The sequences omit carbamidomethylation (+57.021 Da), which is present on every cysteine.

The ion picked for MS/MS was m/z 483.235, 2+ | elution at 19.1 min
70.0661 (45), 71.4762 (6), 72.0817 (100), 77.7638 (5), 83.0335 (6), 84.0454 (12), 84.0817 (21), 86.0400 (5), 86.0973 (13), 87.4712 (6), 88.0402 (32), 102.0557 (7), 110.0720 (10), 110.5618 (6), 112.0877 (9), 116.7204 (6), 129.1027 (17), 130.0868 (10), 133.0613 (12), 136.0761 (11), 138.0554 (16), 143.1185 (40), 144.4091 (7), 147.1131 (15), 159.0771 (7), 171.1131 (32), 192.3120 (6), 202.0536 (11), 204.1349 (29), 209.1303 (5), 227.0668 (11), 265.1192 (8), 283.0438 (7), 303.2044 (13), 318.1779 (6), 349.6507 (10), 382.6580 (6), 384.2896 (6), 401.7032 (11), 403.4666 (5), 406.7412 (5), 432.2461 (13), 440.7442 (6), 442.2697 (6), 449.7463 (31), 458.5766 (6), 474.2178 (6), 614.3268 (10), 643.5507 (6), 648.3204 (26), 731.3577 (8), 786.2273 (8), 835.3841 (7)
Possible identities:
- VAM[Oxidation]SEEVGK (confidence 99%)
Mods: oxidation on M3
Formula: C39H68N10O16S
Protein match: Pyridoxal phosphate homeostasis protein (PLPBP, A0A671TTM1)
Taxon: Sparus aurata
Measured neutral mass: 964.455 Da
Residues the ladder does not order: V1-A2, S4-E5
Fragment matches:
ion	m/z
imm. V	72.0817
imm. E-H2O	84.0454
imm. K-NH3	84.0817
imm. E	102.0557
y1-H2O	129.1027
y1-NH3	130.0868
a2	143.1185
y1	147.1131
b2	171.1131
y2	204.1349
y3	303.2044
y4	432.2461
y6	648.3204
y7-CH4SO	731.3577

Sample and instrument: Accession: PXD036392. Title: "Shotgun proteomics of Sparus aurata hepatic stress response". Material from Sparus aurata was analysed. Recorded for this sample: material: liver; trial: net handling; time: 45 days. The protein sample was treated with trypsin for digestion. Tandem mass spectra were obtained on Q Exactive.